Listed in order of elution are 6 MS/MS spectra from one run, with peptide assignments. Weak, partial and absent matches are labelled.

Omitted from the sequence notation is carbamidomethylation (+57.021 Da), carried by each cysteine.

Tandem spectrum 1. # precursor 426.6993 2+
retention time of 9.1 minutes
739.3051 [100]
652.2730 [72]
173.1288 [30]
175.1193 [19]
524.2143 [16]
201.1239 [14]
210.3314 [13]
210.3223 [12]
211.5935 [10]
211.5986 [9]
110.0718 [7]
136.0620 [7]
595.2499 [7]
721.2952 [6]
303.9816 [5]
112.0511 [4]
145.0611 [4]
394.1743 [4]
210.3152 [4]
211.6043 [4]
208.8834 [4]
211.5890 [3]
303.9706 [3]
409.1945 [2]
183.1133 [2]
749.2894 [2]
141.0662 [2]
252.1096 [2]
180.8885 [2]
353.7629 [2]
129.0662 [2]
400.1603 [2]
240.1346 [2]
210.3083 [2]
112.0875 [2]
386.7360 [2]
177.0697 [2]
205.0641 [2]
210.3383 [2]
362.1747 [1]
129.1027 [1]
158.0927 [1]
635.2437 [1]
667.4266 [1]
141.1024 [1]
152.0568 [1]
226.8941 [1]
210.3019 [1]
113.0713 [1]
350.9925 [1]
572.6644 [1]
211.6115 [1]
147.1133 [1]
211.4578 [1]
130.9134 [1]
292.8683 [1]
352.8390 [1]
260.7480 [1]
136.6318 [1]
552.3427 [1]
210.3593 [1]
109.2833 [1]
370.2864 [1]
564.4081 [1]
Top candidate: ISGAGM(diox)ER
Reliability: 0.85
Share of listed intensity explained: 67%; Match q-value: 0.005; Organism: Mus musculus
Labelled peaks:
112.0875 → imm. R-NH3
129.0662 → GA internal
145.0611 → SG internal
158.0927 → y1-NH3
173.1288 → a2
175.1193 → y1
183.1133 → b2-H2O
201.1239 → b2
240.1346 → b3-H2O
524.2143 → y4
595.2499 → y5
635.2437 → y6-NH3
652.2730 → y6
721.2952 → y7-H2O
739.3051 → y7

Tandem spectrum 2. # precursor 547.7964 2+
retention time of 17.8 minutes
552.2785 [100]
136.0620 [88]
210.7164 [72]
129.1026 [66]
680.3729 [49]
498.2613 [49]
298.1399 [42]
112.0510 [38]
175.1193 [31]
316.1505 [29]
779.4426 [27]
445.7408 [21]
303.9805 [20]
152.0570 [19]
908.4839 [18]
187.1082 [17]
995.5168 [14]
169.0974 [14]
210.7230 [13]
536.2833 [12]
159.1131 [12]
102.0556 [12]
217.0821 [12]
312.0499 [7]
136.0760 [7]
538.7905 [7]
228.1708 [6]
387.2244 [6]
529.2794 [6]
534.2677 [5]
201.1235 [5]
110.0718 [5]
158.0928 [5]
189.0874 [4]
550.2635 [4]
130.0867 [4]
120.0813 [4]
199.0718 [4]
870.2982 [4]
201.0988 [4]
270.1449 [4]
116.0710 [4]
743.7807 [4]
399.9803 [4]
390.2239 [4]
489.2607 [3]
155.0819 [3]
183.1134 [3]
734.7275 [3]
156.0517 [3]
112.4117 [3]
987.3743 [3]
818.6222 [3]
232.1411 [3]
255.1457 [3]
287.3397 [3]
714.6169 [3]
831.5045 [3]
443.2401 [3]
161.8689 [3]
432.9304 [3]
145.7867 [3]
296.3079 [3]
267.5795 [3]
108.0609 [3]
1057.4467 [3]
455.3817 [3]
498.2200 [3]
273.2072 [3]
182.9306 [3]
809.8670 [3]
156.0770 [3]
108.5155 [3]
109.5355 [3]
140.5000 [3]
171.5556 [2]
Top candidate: VSEVKP(ox)TYR
Reliability: 0.70
Labelled peaks:
102.0556 → imm. E
136.0760 → imm. Y
158.0928 → y1-NH3
159.1131 → a2
169.0974 → b2-H2O
175.1193 → y1
187.1082 → b2
189.0874 → SE-CO internal
199.0718 → SE-H2O internal
217.0821 → SE internal
228.1708 → VK internal
298.1399 → b3-H2O
316.1505 → b3
390.2239 → y6^2
445.7408 → y7-H2O^2
489.2607 → y8-H2O^2
498.2613 → y8^2
534.2677 → y4-H2O
538.7905 → p-H2O^2
552.2785 → y4
680.3729 → y5
779.4426 → y6
908.4839 → y7
995.5168 → y8

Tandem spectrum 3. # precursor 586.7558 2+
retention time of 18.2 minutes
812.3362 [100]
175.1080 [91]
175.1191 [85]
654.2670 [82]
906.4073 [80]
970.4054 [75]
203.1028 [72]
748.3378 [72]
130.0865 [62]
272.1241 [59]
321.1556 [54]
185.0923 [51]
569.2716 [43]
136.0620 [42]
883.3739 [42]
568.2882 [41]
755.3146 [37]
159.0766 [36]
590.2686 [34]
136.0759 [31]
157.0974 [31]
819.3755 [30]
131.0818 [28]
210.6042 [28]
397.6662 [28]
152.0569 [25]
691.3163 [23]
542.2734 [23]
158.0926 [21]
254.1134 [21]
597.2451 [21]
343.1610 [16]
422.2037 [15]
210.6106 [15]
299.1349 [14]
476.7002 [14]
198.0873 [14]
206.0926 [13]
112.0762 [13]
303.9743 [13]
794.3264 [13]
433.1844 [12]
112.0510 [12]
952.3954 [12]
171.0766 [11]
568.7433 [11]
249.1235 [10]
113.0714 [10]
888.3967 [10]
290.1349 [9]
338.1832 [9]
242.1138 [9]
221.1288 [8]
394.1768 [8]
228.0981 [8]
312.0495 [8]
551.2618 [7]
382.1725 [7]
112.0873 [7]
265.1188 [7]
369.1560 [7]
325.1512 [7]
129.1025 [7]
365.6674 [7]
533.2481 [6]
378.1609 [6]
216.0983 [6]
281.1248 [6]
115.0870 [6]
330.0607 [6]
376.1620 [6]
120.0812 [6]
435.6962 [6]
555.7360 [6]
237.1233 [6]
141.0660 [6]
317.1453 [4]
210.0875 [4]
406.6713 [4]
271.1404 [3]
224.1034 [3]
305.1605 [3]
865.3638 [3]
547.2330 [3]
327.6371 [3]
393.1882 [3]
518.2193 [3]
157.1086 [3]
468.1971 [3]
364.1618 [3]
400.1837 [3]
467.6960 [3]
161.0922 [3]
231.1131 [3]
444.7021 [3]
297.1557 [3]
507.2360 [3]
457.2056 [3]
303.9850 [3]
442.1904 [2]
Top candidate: TTSAGTGGM(ox)W(diox)R
Reliability: 0.90
Share of listed intensity explained: 63%; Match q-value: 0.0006
Labelled peaks:
112.0873 → imm. R-NH3
131.0818 → SA-CO internal
141.0660 → SA-H2O internal
157.1086 → y1-H2O
158.0926 → y1-NH3
159.0766 → SA internal
175.1080 → a2
175.1191 → y1
185.0923 → b2-H2O
198.0873 → SAG-H2O internal
203.1028 → b2
216.0983 → SAG internal
272.1241 → b3-H2O
290.1349 → b3
317.1453 → TSAG internal
327.6371 → y5^2
343.1610 → b4-H2O
369.1560 → y6-H2O^2
376.1620 → y2-NH3
378.1609 → y6^2
393.1882 → y2
397.6662 → y7-H2O^2
400.1837 → b5-H2O
406.6713 → y7^2
433.1844 → y8-H2O^2
442.1904 → y8^2
476.7002 → y9-H2O^2
533.2481 → y4-CH4SO
590.2686 → y5-CH4SO
597.2451 → y4
654.2670 → y5
691.3163 → y6-CH4SO
748.3378 → y7-CH4SO
755.3146 → y6
794.3264 → y7-H2O
812.3362 → y7
819.3755 → y8-CH4SO
865.3638 → y8-H2O
883.3739 → y8
906.4073 → y9-CH4SO
952.3954 → y9-H2O
970.4054 → y9

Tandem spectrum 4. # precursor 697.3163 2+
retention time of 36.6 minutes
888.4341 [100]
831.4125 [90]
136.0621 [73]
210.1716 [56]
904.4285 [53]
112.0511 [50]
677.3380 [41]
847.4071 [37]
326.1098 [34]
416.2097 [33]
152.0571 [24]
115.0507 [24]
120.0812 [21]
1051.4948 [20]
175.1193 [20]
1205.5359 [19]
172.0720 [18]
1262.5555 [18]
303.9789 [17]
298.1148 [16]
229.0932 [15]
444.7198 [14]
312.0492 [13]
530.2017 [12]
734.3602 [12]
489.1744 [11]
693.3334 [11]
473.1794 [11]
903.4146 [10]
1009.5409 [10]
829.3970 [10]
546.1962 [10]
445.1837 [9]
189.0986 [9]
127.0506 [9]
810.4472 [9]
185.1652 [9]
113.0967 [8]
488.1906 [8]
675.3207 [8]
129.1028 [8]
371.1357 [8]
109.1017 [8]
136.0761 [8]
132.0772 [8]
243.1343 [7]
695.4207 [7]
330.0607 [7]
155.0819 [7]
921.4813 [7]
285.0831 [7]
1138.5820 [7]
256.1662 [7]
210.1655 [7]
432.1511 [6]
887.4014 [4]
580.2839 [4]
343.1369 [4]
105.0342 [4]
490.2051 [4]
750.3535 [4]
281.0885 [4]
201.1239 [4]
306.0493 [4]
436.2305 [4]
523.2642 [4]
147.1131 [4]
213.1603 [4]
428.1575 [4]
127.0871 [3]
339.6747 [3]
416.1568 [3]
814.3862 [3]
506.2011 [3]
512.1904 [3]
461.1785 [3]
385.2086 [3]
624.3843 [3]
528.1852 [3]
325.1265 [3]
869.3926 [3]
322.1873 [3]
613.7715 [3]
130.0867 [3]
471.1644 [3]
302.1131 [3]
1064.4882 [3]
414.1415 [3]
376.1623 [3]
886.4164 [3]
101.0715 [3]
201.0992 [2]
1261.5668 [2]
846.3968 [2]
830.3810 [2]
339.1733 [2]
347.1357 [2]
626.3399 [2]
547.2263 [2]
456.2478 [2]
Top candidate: GGGGNFGP(ox)GPGSNFR
Reliability: 0.55
Alternative assignments: GGGGNFGPGP(ox)GSNFR, probability 0.15
Localization is not certain.
Labelled peaks for the first candidate:
115.0507 → b2
120.0812 → imm. F
172.0720 → b3
175.1193 → y1
201.0992 → a4
229.0932 → b4
322.1873 → y2
325.1265 → b5-H2O
326.1098 → b5-NH3
343.1369 → b5
376.1623 → GGNF internal
436.2305 → y3
473.1794 → b6-NH3
490.2051 → b6
523.2642 → y4
530.2017 → b7-NH3
547.2263 → b7
580.2839 → y5
677.3380 → y6
734.3602 → y7
829.3970 → y8-H2O
830.3810 → y8-NH3
847.4071 → y8
886.4164 → y9-H2O
887.4014 → y9-NH3
904.4285 → y9
1051.4948 → y10
1205.5359 → y12-NH3
1261.5668 → y13-H2O
1262.5555 → y13-NH3

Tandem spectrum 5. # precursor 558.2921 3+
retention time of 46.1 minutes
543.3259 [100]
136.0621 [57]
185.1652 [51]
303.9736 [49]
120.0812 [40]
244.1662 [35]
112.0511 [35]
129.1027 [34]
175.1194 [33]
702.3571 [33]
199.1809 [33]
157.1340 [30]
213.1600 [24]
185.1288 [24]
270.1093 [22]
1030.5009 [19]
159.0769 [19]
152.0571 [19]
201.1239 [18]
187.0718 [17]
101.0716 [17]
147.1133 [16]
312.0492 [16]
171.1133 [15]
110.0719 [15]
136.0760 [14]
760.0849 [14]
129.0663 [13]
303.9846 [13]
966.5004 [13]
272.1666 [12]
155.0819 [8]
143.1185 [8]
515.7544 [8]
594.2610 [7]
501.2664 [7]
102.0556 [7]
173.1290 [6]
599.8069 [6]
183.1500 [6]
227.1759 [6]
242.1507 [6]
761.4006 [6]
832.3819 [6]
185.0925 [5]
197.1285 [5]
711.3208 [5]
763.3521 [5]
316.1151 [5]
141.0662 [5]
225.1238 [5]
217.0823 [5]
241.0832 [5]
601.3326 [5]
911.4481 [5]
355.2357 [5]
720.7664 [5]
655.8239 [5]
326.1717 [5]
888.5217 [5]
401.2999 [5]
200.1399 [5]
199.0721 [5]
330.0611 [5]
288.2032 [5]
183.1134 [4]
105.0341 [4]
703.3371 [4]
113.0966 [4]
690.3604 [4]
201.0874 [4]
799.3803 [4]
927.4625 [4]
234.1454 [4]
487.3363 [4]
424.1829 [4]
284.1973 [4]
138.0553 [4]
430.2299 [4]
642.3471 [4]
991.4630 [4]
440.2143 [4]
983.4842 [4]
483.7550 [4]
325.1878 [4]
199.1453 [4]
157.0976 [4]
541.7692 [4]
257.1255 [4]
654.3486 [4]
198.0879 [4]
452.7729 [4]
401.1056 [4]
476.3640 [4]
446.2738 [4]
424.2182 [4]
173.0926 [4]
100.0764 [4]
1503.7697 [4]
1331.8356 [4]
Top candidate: ALIGATDPGDAM(ox)PGTIR with an M+1 precursor
Reliability: 0.90
Share of listed intensity explained: 26%; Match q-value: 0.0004
Labelled peaks:
157.1340 → a2
175.1194 → y1
185.1288 → b2
242.1507 → IGA internal
270.1093 → DPG internal
272.1666 → y5^2
284.1973 → LIG internal
288.2032 → y2
355.2357 → b4
446.2738 → y4
483.7550 → y10-CH4SO^2
515.7544 → y10^2
543.3259 → y5
642.3471 → b7
690.3604 → y6
761.4006 → y7
911.4481 → b10
966.5004 → y10-CH4SO
1030.5009 → y10

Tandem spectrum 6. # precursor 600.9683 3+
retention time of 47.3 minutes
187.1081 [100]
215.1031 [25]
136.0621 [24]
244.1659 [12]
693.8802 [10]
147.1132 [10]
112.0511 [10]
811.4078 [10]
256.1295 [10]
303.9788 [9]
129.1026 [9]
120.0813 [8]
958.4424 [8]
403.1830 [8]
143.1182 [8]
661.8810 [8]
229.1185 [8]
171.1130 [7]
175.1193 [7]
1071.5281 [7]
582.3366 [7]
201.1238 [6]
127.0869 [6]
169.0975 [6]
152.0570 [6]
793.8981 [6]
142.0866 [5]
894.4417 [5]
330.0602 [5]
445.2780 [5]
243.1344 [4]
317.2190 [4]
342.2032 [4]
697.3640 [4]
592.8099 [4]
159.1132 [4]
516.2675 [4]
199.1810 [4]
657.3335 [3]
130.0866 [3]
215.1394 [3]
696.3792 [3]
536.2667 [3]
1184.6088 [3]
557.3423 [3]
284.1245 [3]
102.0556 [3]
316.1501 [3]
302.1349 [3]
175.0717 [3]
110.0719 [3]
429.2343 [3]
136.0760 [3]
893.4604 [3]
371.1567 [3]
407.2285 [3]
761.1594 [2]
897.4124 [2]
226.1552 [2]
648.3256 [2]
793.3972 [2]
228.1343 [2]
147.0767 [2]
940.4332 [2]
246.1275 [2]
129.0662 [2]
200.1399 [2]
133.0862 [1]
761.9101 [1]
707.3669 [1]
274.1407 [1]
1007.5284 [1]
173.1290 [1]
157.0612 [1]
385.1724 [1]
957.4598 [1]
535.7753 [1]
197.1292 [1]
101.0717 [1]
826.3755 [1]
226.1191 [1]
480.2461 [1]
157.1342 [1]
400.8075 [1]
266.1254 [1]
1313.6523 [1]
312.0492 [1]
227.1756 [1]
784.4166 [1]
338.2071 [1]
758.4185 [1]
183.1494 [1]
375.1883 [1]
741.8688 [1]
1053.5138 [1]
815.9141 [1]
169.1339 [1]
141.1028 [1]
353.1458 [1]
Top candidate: DVSSVELLM(ox)N(deam)NHQGIK
Reliability: 0.55
Alternative assignments: DVSSVELLM(ox)NN(deam)HQGIK, probability 0.40
Localization is not certain.
Organism: Mus musculus
Labelled peaks for the first candidate:
101.0717 → imm. Q
102.0556 → imm. E
110.0719 → imm. H
129.1026 → y1-H2O
130.0866 → y1-NH3
143.1182 → GI-CO internal
147.0767 → SS-CO internal
147.1132 → y1
157.0612 → SS-H2O internal
159.1132 → y3^2
171.1130 → GI internal
175.0717 → SS internal
187.1081 → a2
199.1810 → LL-CO internal
201.1238 → VE-CO internal
215.1031 → b2
215.1394 → EL-CO internal
227.1756 → LL internal
229.1185 → VE internal
243.1344 → EL internal
266.1254 → HQ internal
274.1407 → a3
284.1245 → b3-H2O
302.1349 → b3
316.1501 → SVE internal
317.2190 → y3
342.2032 → VEL internal
371.1567 → b4-H2O
403.1830 → SSVE internal
429.2343 → SVEL internal
445.2780 → y4
536.2667 → y9^2
582.3366 → y5
592.8099 → y10^2
648.3256 → y11-H2O^2
657.3335 → y11^2
696.3792 → y6
741.8688 → y13-NH3^2
793.8981 → y14^2
811.4078 → y7
894.4417 → y8-CH4SO
958.4424 → y8
1007.5284 → y9-CH4SO
1071.5281 → y9
1184.6088 → y10
1313.6523 → y11

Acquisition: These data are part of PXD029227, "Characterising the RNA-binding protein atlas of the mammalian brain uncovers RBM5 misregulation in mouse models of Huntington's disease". Organism(s): Mus musculus. enzyme=trypsin. Note that fragmentation was by HCD.